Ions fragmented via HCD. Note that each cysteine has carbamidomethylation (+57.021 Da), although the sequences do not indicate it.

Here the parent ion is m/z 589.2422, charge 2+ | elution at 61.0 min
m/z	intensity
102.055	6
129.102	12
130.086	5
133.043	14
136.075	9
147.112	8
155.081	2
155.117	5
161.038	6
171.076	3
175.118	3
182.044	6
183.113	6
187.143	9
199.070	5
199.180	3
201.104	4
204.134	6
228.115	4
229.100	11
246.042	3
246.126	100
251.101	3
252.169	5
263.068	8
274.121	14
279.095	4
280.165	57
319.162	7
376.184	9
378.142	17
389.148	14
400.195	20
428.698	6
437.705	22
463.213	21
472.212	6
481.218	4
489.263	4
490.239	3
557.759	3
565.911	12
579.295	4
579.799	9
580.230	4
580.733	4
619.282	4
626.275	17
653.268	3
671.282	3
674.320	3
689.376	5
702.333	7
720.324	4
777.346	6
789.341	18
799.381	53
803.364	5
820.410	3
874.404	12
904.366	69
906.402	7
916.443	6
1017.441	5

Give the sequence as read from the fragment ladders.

In neutral form, the 2+ precursor at m/z 589.2422 has a mass of 1176.470 Da.

For the y series, read from the C-terminus and start from water plus a proton (19.018):
y1 147.112: +128.094 = K
y3 319.162: +172.050 = a mass that would fit D + G
y4 376.184: +57.022 = G
y5 463.213: +87.029 = S
y6 626.275: +163.062 = Y
y7 789.341: +163.066 = Y
y8 904.366: +115.025 = D
y9 1017.441: +113.075 = L/I
Mass difference, last y ion to MH+: 160.04 = C(+57.02)

For the b series, read from the N-terminus and start from a proton (1.007):
b2 274.121: +273.114 = a mass that would fit C(+57.02) + L/I, or S + W
b3 389.148: +115.027 = D

That gives CLDYYSG(172.050 Da)K; these steps do not settle the rest. Each L may be isoleucine.

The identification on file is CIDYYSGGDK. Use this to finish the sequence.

- GD: calculated 172.048, observed 172.050
Total: 1176.476 Da calculated, 1176.470 Da from the precursor.

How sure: secure
Fragment annotation: 129.102 (y1-H2O); 130.086 (y1-NH3); 133.043 (a1); 136.075 (Imm-Y); 147.112 (y1); 246.126 (a2); 251.101 (int(YS)); 274.121 (b2); 279.095 (int(DY)); 319.162 (y3); 376.184 (y4); 389.148 (b3); 463.213 (y5); 580.230 (prec-H2O++); 580.733 (prec-NH3++); 626.275 (y6); 789.341 (y7); 904.366 (y8); 1017.441 (y9)